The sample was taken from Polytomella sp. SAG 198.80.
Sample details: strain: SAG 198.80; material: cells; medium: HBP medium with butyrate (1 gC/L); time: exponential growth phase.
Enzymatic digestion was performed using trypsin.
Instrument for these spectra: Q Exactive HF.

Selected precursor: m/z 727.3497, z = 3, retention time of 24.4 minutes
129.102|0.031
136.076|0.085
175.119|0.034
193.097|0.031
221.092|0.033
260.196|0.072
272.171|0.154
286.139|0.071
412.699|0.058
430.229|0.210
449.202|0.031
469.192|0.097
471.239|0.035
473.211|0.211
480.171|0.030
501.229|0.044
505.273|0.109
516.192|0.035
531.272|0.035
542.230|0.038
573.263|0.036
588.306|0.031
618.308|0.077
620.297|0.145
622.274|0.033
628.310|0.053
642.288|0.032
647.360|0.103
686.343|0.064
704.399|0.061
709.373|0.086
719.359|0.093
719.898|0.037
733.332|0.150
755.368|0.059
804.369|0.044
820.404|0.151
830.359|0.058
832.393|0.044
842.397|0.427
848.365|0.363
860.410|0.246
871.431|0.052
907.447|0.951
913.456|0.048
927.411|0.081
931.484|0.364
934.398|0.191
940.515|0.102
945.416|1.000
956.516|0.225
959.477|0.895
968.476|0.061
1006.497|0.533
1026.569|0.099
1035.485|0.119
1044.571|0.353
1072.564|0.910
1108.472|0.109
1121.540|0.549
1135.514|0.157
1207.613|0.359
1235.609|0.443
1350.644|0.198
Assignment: ERAESISSVLYPN(deam)DSTPEGK
ID confidence: near certain
Not ruled out: nothing close
Matched intensity: 55%
Peak labels: y1-18 = 129.102, immonium Y = 136.076, int. STP = 286.139, y4 = 430.229, b9-18^2 = 471.239, y9^2 = 473.211, int. PN(deam)DST = 516.192, y5 = 531.272, b5 = 573.263, y6 = 618.308, b6 = 686.343, y7 = 733.332, b7-18 = 755.368, y8-18 = 830.359, b8-18 = 842.397, y8 = 848.365, b8 = 860.410, y9-18 = 927.411, a9 = 931.484, y9 = 945.416, b9 = 959.477, a10 = 1044.571, b10 = 1072.564, y10 = 1108.472, b11 = 1235.609